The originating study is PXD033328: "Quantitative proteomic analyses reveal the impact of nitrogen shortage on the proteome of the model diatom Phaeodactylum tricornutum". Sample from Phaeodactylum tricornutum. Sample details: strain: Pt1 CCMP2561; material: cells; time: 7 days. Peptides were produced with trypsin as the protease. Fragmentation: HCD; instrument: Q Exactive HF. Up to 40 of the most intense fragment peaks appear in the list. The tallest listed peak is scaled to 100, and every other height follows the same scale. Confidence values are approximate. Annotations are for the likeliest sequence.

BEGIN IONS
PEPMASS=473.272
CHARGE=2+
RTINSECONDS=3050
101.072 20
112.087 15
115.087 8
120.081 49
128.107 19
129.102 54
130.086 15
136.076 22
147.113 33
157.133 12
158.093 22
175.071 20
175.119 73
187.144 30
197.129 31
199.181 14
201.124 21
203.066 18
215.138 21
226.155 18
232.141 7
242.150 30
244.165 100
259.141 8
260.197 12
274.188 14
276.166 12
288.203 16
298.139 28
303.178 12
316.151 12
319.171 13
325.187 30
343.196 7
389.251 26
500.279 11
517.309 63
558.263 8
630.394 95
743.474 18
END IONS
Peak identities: [(175.119, "y1"), (276.166, "y2"), (389.251, "y3"), (517.309, "y4"), (630.394, "y5"), (743.474, "y6"), (203.066, "b2"), (316.151, "b3"), (158.093, "y1-NH3"), (259.141, "y2-NH3"), (500.279, "y4-NH3"), (298.139, "b3-H2O"), (175.071, "a2"), (325.187, "int. QLT-H2O"), (343.196, "int. QLT"), (101.072, "imm(Q)"), (112.087, "imm(R-NH3)")]
First choice: DSILQLTR
Conf.: 99%
Next best: -
Calculated monoisotopic mass: 944.5291 Da; Intensity explained: 46%; Backbone bonds with an ion: 6 of 7; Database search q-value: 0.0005; Protein's organism: Phaeodactylum tricornutum; Measured neutral mass: 944.529 Da